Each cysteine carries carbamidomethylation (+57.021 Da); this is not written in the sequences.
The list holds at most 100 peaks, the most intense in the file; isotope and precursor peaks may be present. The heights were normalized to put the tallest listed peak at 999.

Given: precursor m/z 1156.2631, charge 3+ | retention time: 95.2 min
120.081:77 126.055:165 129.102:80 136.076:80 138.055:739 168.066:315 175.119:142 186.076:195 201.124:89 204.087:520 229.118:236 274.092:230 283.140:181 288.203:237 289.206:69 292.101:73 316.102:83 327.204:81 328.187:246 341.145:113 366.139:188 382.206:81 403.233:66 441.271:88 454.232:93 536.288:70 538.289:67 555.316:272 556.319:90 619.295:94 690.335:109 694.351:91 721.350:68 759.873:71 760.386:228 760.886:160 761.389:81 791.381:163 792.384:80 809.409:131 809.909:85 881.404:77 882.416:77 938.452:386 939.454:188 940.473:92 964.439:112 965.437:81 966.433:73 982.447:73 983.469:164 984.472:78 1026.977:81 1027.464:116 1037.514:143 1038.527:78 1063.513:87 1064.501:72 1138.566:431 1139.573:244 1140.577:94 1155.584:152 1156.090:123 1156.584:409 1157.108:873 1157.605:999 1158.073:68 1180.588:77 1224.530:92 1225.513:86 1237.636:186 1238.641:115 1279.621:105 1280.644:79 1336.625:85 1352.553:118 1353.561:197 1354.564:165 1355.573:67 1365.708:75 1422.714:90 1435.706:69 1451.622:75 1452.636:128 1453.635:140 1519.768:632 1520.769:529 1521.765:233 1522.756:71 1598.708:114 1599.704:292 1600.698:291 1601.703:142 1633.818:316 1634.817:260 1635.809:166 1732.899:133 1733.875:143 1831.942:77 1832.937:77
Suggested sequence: VEVLNPDDTPAQGVTVVVNPGQVTVFTAANGMAR (confidence 99%)
PTMs: none; Chemical formula: C150H244N42O50S; Precursor error: +3.2 ppm; Bonds covered: 23 of 33; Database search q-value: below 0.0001; Observed mass: 3465.767 Da; Residues whose order the peaks leave open: V1-E2, P6-D8, P10-Q12, T15-V16, A29-A33
Peak annotations: 120.081 is immonium F; 175.119 is y1; 201.124 is a2; 229.118 is b2; 283.140 is int(PGQ); 327.204 is int(VLN); 328.187 is b3; 382.206 is int(PGQV); 441.271 is b4; 538.289 is b5-NH3; 555.316 is b5; 556.319 is b5 isotope; 619.295 is y6; 690.335 is y7; 760.386 is y15++; 760.886 is y15++ isotope; 761.389 is y15++ 2nd isotope; 791.381 is y8; 792.384 is y8 isotope; 882.416 is b8; 938.452 is y9; 939.454 is y9 isotope; 983.469 is b9; 984.472 is b9 isotope; 1037.514 is y10; 1138.566 is y11; 1139.573 is y11 isotope; 1140.577 is y11 2nd isotope; 1237.636 is y12; 1238.641 is y12 isotope; 1279.621 is b12; 1336.625 is b13; 1365.708 is y13; 1422.714 is y14; 1435.706 is b14; 1519.768 is y15; 1520.769 is y15 isotope; 1521.765 is y15 2nd isotope; 1522.756 is y15 3rd isotope; 1633.818 is y16; 1634.817 is y16 isotope; 1635.809 is y16 2nd isotope; 1732.899 is y17; 1733.875 is p++; 1831.942 is y18; 1832.937 is y18 isotope

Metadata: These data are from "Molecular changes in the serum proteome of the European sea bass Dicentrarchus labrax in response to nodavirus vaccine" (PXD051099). Source species: Dicentrarchus labrax. Recorded for this sample: material: blood serum. Proteins were proteolysed with trypsin. Spectra from Orbitrap Exploris 480.